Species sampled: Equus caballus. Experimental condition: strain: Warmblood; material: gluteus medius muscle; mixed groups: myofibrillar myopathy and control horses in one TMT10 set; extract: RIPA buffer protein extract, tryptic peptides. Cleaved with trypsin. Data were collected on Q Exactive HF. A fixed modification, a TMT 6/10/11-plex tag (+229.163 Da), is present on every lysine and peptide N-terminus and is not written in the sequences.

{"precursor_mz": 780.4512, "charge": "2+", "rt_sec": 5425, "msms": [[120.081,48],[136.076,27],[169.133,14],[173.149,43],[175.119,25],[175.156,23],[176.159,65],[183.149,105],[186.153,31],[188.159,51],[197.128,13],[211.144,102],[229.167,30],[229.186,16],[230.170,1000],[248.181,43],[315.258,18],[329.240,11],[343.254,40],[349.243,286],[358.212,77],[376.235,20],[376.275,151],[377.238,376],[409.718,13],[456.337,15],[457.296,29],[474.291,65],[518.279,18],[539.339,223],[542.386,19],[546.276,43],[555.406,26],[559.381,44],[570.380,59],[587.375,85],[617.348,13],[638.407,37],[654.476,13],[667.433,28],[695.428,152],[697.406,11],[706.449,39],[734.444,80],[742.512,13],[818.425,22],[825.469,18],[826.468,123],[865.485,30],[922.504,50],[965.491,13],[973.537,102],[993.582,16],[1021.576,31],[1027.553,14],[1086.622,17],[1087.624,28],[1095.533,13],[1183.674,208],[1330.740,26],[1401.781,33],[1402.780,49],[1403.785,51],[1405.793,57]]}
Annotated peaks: 376.275 = y(1) +K, 697.406 = y(4) +YAS, 826.468 = y(5) +E, 1183.674 = y(6) +K, 734.444 = b(2) +M[+15.9949]K, 706.449 = a(2), 136.076 = imm Y, 230.170 = intact tag
Best match: M[+15.9949]KEYASK (confidence 90%)
Calculated monoisotopic mass: 1558.8998 Da; Precursor mass error: -7.6 ppm; Intensity explained: 36%; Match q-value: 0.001; Precursor neutral mass: 1558.888 Da